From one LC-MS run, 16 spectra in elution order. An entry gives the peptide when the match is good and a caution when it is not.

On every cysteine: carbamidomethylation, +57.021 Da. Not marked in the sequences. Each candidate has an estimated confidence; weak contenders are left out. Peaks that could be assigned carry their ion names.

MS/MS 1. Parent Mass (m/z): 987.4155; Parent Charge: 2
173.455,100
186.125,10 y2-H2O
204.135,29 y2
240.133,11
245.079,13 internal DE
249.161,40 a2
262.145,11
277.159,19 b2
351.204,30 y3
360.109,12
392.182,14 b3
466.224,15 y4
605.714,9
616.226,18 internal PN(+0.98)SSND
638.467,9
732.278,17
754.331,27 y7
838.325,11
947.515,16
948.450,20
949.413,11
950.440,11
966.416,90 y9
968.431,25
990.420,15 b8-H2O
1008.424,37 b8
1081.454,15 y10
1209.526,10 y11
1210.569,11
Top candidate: YLDEDEKDPN(+0.98)SSNDFGK
Est. probability: 70%
Could also be: YLDEDEKDPNSSN(+0.98)DFGK (30%)
The fragments leave the site open.

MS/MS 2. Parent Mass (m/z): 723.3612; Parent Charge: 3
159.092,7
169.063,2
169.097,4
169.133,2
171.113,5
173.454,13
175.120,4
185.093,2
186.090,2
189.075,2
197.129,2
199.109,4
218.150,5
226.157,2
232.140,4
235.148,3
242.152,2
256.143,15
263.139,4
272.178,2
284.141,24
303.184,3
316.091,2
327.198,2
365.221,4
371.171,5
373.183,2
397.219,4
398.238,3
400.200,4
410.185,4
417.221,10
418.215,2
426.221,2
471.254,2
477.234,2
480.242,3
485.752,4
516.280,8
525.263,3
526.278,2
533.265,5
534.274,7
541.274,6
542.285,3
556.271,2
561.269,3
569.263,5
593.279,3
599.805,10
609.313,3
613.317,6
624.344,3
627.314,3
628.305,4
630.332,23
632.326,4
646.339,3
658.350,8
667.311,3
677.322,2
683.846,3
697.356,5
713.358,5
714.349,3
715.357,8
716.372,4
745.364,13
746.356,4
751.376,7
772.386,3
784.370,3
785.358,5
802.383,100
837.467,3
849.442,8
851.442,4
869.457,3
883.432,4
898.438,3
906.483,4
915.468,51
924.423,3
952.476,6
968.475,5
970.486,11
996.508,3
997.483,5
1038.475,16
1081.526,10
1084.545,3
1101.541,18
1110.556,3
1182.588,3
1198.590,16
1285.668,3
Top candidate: unassigned

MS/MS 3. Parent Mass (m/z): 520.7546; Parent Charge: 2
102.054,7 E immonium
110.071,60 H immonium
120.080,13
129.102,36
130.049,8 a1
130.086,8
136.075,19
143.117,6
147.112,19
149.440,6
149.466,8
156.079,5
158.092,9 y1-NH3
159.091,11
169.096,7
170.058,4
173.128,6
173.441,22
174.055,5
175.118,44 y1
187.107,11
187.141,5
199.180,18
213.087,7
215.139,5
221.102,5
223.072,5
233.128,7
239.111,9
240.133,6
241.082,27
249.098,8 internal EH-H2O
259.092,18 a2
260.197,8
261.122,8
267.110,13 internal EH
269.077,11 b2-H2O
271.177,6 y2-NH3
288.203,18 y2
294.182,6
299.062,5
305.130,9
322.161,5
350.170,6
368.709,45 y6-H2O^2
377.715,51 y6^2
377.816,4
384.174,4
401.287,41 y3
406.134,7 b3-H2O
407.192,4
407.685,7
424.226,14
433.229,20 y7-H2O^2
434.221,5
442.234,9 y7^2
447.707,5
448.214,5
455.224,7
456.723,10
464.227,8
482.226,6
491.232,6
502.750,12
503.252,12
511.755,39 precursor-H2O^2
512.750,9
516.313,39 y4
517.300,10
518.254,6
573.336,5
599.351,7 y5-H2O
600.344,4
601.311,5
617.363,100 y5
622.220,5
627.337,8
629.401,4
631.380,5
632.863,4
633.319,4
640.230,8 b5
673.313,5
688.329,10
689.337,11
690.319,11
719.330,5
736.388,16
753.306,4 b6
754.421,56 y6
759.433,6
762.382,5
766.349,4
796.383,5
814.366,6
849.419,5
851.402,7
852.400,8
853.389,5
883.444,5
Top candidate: (+42.01)-DEHTDLLR
Est. probability: 85%
Could also be: something unlisted (15%)
Share of listed intensity explained: 50%
Bonds covered: 7 of 7
Residues whose order the peaks leave open: none

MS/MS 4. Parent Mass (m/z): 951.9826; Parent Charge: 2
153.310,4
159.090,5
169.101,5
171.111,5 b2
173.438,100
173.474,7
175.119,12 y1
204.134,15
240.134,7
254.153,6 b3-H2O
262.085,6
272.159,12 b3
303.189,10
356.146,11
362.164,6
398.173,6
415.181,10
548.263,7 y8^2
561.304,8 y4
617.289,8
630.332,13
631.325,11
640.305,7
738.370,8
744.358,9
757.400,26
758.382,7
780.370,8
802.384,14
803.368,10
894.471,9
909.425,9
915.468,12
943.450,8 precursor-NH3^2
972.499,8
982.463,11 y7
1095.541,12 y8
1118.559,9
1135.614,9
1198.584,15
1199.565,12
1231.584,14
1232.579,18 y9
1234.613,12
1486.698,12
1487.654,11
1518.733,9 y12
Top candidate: GITINTAHIEYETEK(+27.99)R
Est. probability: 55%
Could also be: GITINTAHIEYET(+27.99)EKR (35%)
The fragments leave the site open.

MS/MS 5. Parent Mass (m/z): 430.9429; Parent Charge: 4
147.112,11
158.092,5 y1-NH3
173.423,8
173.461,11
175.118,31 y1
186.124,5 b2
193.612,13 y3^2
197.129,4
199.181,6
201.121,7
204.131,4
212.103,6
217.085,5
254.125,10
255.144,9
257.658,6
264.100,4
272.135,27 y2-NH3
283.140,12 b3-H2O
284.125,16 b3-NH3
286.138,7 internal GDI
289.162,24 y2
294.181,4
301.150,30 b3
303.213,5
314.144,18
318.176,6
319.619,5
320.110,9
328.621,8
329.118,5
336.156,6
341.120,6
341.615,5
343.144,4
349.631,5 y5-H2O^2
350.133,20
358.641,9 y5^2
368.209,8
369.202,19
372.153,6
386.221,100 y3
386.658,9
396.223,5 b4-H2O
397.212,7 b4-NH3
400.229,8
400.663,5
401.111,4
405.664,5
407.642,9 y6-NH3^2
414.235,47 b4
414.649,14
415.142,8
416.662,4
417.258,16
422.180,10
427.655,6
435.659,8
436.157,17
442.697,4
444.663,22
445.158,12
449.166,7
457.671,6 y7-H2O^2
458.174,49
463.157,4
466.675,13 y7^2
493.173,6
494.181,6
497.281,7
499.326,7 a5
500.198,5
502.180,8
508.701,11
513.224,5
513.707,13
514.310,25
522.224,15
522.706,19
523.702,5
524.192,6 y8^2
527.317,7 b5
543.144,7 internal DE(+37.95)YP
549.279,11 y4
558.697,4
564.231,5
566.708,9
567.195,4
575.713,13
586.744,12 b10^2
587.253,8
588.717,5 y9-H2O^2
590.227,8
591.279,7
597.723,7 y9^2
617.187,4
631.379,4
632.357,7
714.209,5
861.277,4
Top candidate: KGDIIFDTDEYPNR and a calcium ion in place of two protons (+37.947 Da), position not fixed by the fragments
Est. probability: 90%

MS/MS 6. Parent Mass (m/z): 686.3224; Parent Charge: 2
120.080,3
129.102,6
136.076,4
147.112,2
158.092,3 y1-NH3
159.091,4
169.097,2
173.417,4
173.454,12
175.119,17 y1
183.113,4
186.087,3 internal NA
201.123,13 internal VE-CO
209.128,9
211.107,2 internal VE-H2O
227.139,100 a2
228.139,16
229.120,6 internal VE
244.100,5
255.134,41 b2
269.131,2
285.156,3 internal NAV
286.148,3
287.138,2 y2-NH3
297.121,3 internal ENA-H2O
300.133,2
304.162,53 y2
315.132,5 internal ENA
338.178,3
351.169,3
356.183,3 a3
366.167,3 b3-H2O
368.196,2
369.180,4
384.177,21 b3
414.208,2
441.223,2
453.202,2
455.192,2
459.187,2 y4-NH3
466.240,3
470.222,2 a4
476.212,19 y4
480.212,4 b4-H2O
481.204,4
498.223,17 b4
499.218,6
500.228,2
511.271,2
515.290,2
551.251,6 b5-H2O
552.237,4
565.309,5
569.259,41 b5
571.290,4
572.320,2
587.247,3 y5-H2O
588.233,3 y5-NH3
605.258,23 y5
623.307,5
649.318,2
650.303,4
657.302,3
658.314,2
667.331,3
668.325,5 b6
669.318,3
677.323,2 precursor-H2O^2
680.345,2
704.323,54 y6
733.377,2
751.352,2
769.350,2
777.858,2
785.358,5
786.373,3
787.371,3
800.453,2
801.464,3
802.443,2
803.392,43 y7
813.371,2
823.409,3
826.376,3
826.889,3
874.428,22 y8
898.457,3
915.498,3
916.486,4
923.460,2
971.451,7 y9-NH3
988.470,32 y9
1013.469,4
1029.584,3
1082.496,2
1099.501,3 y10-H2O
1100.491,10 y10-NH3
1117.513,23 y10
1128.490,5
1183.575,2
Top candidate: (+26.02)-DLENAVVEGDER
Est. probability: 80%
Could also be: something unlisted (20%)

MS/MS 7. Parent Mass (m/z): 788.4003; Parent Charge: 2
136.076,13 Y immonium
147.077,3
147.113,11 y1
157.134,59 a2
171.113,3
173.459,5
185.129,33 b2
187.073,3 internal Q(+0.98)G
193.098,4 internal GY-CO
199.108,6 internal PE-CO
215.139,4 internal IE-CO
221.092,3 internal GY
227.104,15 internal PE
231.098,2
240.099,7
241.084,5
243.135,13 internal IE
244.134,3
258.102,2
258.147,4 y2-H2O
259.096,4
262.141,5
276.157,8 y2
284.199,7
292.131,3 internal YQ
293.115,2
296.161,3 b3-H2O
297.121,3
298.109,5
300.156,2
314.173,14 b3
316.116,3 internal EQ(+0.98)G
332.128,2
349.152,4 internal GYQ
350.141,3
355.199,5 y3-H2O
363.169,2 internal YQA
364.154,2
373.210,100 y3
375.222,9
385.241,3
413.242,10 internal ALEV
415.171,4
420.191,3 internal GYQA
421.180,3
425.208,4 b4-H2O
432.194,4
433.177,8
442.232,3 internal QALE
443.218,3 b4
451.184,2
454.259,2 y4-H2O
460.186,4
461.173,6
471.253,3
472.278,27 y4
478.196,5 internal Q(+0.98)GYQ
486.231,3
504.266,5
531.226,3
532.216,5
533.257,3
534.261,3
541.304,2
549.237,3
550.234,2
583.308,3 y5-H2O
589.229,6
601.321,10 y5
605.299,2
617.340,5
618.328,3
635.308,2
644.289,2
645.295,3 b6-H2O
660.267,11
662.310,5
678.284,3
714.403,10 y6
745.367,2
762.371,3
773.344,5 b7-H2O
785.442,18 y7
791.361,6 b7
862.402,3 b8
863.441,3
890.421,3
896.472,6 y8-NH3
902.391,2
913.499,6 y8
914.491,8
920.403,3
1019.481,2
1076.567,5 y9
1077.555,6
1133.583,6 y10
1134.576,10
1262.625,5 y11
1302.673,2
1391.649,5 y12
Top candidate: AIEQ(+0.98)GYQALEVPEK
Est. probability: 50%
Could also be: AIEQGYQ(+0.98)ALEVPEK (45%)
The fragments leave the site open.

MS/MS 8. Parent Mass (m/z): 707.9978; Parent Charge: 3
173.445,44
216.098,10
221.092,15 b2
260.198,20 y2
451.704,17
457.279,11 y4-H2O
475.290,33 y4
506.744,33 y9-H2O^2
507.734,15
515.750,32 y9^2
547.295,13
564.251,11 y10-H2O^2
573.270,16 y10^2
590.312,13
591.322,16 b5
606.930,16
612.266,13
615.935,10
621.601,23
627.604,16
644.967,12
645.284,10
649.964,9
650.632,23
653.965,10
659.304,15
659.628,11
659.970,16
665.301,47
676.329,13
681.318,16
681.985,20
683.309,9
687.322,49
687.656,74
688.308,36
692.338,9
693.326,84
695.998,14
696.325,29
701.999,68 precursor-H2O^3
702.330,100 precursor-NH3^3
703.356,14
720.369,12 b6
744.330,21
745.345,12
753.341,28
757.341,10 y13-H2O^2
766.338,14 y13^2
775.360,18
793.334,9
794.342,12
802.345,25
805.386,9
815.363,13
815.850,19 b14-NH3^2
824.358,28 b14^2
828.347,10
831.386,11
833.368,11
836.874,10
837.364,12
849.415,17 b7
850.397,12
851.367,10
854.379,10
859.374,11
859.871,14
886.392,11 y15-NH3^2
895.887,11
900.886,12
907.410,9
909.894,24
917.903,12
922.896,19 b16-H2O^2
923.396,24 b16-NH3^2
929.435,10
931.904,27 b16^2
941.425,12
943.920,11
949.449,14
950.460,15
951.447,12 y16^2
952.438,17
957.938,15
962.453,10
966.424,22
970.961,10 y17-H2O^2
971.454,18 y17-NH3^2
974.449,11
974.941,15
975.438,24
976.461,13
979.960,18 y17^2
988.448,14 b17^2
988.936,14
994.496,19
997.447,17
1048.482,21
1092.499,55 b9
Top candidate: YGITREEQDAFALDSQLK + a calcium ion in place of two protons (+37.947 Da) (site open)
Est. probability: 90%

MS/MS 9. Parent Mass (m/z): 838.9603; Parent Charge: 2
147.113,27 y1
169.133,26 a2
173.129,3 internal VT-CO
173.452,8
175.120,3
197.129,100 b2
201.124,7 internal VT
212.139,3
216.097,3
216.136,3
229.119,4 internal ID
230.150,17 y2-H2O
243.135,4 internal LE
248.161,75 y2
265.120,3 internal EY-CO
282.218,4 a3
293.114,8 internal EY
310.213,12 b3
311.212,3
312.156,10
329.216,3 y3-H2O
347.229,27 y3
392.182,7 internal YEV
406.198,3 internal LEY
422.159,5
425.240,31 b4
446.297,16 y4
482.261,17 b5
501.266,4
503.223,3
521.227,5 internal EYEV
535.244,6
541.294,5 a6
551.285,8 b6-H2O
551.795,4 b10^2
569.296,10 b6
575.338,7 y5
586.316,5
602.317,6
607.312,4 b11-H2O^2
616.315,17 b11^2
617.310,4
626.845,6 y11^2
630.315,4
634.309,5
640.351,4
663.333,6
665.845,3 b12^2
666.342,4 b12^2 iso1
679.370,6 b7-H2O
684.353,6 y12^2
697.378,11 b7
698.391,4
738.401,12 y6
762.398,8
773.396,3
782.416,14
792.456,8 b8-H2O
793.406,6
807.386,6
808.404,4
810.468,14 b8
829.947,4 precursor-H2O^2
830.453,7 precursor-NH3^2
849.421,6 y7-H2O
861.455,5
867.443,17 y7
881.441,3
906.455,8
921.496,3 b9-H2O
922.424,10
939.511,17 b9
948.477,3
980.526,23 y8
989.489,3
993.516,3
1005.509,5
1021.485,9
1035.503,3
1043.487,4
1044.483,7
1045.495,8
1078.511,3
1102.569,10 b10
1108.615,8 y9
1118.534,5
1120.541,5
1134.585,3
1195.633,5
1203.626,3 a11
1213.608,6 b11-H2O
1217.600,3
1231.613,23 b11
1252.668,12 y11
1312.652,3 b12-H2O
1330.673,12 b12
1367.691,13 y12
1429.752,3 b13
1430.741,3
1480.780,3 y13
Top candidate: (+26.02)-IGIDGSKLEYEVVTK
Est. probability: 75%
Could also be: something unlisted (25%)

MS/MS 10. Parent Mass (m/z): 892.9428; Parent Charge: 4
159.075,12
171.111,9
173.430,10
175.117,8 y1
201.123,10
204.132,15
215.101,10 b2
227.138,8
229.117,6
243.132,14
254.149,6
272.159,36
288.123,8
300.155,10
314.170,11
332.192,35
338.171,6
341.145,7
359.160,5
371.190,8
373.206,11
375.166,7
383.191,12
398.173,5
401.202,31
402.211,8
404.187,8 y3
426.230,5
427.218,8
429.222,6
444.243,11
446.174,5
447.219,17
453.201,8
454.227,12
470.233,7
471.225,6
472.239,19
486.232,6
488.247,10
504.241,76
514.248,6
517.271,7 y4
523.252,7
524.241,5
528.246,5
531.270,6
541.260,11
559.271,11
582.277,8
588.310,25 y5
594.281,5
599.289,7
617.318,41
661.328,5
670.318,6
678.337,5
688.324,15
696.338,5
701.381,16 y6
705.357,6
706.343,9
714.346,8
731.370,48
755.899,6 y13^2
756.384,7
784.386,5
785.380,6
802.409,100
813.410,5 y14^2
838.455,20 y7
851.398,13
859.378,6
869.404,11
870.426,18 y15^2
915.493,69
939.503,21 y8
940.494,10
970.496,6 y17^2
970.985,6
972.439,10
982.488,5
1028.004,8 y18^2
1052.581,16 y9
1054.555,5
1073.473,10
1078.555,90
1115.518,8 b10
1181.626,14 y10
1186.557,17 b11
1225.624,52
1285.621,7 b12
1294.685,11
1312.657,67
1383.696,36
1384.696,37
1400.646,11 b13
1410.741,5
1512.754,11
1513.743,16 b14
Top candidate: VDITSQNHGYAVDIDSLNDTDLELTHIAINDR as its M+1 isotope
Est. probability: 90%
Share of listed intensity explained: 16%
Bonds covered: 19 of 31
Residues whose order the peaks leave open: V1-D2, I3-Y10, S16-L17, T20-L22, N30-D31

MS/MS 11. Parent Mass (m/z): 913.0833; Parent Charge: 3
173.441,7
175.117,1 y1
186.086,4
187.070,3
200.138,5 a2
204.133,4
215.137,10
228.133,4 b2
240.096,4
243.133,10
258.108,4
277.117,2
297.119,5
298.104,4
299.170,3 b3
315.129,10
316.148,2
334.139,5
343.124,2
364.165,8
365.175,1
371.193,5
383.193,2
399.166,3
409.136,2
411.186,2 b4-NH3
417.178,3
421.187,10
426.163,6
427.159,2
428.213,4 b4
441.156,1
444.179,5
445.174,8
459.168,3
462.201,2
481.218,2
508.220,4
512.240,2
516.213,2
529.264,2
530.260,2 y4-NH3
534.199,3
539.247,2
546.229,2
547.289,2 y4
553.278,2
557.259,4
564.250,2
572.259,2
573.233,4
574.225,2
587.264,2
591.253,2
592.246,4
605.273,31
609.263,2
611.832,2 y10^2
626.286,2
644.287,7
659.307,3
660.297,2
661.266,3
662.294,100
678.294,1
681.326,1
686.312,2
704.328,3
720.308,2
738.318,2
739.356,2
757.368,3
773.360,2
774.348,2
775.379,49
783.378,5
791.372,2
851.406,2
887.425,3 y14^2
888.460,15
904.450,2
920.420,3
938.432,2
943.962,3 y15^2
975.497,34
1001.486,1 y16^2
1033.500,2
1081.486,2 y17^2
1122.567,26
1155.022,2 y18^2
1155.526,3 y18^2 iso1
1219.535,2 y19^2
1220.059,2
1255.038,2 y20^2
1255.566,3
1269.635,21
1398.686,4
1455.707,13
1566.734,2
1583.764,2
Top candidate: NLAEFCDIFCEDKVFSVDESRR as its M+1 isotope
Est. probability: 90%
Share of listed intensity explained: 7%
Bonds covered: 10 of 21
Residues whose order the peaks leave open: N1-L2, F9-D12, K13-D18, E19-R21

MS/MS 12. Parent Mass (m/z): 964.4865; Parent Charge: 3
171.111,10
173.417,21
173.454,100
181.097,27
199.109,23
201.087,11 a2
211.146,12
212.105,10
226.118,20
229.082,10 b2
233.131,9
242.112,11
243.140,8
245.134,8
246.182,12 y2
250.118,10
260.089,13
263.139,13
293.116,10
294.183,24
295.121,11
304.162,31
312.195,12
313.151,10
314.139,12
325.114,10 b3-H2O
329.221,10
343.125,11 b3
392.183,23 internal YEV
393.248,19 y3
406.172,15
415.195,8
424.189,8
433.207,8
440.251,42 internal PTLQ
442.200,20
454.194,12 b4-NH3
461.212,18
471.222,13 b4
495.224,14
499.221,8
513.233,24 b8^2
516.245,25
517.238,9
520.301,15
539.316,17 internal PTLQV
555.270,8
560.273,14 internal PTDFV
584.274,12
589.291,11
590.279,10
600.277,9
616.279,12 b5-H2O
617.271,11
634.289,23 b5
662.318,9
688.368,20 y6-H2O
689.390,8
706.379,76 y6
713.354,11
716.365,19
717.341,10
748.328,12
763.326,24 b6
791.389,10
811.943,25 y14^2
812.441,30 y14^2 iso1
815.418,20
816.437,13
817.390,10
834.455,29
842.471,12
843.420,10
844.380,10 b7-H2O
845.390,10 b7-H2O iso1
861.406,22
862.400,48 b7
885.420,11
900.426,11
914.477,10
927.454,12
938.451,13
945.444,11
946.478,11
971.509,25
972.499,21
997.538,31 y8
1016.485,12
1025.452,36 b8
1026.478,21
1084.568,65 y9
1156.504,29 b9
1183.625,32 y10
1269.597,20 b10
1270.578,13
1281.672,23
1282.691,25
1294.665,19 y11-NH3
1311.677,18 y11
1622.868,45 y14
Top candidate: (+26.02)-DSNKYEVYMLPTLQVSYKPTDFVK
Est. probability: 85%
Could also be: something unlisted (15%)
Share of listed intensity explained: 43%
Bonds covered: 16 of 23
Residues whose order the peaks leave open: D1-S2, P11-L13, Y17-K18, P19-D21, V23-K24

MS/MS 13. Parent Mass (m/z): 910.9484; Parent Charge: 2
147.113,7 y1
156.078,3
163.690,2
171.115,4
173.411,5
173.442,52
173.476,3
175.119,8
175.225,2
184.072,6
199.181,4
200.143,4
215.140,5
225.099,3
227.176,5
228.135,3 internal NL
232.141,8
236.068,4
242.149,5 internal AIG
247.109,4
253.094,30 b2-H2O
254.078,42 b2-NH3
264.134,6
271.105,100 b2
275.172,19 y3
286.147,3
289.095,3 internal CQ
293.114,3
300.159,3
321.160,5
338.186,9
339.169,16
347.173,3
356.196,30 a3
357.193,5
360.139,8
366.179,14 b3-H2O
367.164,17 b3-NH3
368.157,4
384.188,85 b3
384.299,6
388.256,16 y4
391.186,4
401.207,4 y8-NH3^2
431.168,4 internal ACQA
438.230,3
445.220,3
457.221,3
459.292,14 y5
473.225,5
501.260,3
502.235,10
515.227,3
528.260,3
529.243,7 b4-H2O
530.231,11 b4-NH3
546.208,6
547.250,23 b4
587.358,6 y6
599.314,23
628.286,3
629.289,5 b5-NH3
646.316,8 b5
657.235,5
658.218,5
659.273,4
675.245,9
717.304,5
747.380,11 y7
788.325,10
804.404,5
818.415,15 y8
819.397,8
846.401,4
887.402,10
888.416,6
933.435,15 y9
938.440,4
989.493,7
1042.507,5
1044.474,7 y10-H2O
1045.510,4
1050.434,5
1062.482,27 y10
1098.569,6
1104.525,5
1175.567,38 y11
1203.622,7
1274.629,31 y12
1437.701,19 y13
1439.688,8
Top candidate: (+42.01)-NNLYVIEDACQAIGAK
Est. probability: 40%
Could also be: something unlisted (60%)

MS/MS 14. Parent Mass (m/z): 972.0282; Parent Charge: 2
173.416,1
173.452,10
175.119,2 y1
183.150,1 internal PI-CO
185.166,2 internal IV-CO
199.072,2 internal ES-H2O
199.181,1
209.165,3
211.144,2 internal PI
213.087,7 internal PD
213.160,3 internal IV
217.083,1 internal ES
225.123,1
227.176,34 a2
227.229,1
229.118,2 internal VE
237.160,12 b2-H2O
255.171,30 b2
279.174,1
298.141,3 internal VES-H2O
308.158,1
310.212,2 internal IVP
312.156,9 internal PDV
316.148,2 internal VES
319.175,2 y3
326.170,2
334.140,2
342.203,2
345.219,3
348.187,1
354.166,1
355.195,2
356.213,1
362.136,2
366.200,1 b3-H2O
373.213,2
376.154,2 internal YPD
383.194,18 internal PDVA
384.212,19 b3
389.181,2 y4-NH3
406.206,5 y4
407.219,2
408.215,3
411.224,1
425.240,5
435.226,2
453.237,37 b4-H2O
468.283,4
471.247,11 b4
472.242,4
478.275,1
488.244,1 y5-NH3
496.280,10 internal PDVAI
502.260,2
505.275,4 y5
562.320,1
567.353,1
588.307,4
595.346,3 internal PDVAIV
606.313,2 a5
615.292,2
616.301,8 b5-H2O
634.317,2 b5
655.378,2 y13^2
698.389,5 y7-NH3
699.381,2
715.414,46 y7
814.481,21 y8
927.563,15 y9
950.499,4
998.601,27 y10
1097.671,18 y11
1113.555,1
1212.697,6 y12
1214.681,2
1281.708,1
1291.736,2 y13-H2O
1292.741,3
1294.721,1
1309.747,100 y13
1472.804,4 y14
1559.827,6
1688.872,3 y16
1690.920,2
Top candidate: (+42.01)-LVESYPDVAIVPIVSSGR
Est. probability: 85%
Could also be: something unlisted (15%)
Share of listed intensity explained: 84%
Bonds covered: 14 of 17
Residues whose order the peaks leave open: L1-V2, P12-I13, S16-G17

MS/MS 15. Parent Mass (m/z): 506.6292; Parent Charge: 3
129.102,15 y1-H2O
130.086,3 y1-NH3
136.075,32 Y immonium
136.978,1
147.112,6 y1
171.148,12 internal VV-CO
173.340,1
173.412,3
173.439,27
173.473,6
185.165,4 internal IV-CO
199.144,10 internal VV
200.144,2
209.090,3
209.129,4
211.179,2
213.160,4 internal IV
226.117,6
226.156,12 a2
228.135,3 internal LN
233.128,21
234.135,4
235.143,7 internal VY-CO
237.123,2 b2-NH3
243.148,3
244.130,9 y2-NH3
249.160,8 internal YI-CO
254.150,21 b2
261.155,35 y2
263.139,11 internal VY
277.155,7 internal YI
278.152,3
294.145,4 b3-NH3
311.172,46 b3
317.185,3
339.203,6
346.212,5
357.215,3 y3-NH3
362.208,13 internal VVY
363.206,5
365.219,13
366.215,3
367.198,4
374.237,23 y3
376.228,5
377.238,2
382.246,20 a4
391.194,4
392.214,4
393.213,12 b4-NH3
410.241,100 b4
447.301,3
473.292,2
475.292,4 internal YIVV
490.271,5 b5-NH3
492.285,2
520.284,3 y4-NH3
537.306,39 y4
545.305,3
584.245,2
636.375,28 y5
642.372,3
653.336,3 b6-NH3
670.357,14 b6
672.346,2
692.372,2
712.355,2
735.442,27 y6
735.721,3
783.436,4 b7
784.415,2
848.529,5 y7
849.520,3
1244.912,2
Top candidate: (+26.02)-QVGVPYIVVYLNK
Est. probability: 90%
Share of listed intensity explained: 76%
Bonds covered: 10 of 12
Residues whose order the peaks leave open: Q1-V2, P5-Y6

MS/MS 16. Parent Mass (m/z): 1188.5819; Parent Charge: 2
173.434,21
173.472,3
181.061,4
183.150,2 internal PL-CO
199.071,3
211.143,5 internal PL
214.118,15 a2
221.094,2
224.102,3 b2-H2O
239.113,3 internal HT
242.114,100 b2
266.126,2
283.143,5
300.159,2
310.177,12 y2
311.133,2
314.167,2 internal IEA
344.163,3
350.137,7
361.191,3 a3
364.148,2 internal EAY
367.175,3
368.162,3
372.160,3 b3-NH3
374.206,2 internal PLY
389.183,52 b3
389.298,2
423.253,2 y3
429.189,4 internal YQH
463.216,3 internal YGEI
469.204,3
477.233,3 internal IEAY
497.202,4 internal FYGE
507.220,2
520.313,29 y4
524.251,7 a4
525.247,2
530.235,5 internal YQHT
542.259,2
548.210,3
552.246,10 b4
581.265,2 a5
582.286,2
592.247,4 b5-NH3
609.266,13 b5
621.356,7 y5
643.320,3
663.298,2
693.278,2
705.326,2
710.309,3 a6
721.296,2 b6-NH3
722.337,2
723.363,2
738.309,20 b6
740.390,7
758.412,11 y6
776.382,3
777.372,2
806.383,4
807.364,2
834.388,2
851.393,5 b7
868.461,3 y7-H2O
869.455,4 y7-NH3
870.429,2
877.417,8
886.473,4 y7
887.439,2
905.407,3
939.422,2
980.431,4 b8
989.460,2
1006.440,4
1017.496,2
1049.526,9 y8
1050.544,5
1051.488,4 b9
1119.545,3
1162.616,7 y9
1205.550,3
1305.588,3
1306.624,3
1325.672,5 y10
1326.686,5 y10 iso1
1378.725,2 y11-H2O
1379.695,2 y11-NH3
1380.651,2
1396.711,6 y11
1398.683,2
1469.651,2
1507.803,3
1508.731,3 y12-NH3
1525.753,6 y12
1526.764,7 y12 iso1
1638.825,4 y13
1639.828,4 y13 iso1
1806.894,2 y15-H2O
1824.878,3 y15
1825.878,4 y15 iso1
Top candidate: (+26.02)-SQFYGEIEAYLYQHTPLYK
Est. probability: 90%
Share of listed intensity explained: 72%
Bonds covered: 16 of 18
Residues whose order the peaks leave open: S1-Q2, Y18-K19

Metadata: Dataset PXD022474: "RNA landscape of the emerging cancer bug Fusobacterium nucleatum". Source species: Fusobacterium nucleatum subsp. nucleatum ATCC 23726. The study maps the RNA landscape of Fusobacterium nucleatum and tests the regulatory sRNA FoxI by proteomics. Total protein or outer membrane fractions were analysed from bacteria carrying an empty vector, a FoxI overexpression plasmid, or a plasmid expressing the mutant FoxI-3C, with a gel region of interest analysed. Protease for the digest: trypsin. Fragmentation by HCD; spectra measured on Orbitrap Fusion.